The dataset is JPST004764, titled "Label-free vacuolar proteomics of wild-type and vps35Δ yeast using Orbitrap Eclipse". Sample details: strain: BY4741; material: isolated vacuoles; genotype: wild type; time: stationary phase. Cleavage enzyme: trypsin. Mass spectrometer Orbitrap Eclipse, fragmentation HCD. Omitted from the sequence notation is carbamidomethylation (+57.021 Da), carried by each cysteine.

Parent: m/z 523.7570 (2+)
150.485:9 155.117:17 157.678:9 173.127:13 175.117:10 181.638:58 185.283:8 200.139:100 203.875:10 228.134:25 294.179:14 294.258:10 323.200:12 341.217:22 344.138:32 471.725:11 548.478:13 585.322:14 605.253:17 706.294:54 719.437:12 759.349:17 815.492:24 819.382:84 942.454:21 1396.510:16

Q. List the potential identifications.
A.
* NLLTNFHGM | 0.99

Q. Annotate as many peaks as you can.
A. a2+ at 200.139, y7+ at 819.382, y6+ at 706.294, y3+ at 344.138, b2+ at 228.134, b3+ at 341.217, y5+ at 605.253

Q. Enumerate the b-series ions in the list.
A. b2 and b3.